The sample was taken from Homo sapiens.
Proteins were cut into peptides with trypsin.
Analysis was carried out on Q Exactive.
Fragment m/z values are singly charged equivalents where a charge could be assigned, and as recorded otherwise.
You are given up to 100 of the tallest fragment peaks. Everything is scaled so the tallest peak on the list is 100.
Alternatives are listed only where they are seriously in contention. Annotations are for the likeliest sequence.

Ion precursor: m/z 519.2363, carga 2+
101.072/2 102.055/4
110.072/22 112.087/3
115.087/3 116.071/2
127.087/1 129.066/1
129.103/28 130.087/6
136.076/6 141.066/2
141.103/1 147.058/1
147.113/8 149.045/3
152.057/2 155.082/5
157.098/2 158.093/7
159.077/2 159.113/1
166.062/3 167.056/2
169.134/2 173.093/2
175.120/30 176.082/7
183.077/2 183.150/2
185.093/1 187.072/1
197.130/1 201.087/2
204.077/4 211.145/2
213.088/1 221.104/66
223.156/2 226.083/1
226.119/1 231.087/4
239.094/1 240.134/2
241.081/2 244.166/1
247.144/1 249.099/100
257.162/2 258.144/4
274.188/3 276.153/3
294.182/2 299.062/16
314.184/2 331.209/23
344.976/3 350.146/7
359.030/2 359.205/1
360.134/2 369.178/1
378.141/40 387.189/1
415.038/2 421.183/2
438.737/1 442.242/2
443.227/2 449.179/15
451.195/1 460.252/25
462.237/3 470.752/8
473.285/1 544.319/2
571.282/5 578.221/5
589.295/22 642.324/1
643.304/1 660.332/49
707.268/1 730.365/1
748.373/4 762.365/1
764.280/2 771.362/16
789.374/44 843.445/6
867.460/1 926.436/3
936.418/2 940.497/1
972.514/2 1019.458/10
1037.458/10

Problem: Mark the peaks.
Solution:
175.120 → y1
274.188 → y2
331.209 → y3
460.252 → y4
589.295 → y5
660.332 → y6
789.374 → y7
926.436 → y8
249.099 → b2
378.141 → b3
449.179 → b4
578.221 → b5
707.268 → b6
764.280 → b7
158.093 → y1-NH3
257.162 → y2-NH3
314.184 → y3-NH3
442.242 → y4-H2O
443.227 → y4-NH3
571.282 → y5-H2O
642.324 → y6-H2O
643.304 → y6-NH3
771.362 → y7-H2O
231.087 → b2-H2O
360.134 → b3-H2O
221.104 → a2
350.146 → a3
421.183 → a4
129.103 → int(GV-CO)
157.098 → int(GV)
159.077 → int(EG-CO)
173.093 → int(EA-CO)
183.077 → int(EA-H2O)
187.072 → int(EG)
201.087 → int(EA)
101.072 → immonium Q
102.055 → immonium E
110.072 → immonium H
112.087 → immonium R-NH3

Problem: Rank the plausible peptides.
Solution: (-17.03)-QHEAEEGVR (firm)

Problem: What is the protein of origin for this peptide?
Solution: Plectin (PLEC, Q15149), residues 2696 to 2704.

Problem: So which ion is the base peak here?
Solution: m/z 249.099 = b2; the first 2 residues (QH), charge 1+.

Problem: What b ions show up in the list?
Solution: b2, b3, b4, b5, b6 and b7.

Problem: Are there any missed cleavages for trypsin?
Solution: No, none.